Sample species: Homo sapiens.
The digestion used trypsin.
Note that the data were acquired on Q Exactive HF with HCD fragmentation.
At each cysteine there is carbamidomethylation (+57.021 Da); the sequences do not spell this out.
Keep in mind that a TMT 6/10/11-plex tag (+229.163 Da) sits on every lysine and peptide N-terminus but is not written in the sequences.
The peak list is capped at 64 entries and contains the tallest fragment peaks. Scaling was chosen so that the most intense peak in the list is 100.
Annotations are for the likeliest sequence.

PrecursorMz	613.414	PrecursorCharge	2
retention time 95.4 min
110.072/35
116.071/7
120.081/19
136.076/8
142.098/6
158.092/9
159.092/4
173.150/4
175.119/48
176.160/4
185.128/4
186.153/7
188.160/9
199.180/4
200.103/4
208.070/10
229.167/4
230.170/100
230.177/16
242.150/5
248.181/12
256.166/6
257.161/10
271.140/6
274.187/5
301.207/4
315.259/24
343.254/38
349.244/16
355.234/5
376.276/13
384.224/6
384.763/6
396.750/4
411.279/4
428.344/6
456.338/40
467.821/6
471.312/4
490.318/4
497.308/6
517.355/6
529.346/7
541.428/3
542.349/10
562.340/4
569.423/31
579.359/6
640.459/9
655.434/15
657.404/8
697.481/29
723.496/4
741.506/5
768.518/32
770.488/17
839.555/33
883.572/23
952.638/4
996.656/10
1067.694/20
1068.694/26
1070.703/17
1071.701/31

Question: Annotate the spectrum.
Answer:
175.119: y1 +R
274.187: y2 +V
529.346: y5 +AAI
657.404: y6 +Q
770.488: y7 +I
883.572: y8 +L
343.254: b1 +L
456.338: b2 +L
569.423: b3 +I
697.481: b4 +Q
768.518: b5 +A
839.555: b6 +A
952.638: b7 +I
158.092: y1-17
257.161: y2-17
315.259: a1
428.344: a2
541.428: a3
185.128: AI internal
200.103: QA internal
242.150: IQ internal
256.166: AAI internal
271.140: QAA internal
355.234: LIQ internal
384.224: IQAA internal
230.170: intact tag

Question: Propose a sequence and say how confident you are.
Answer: LLIQAAIVR - very strong, 99%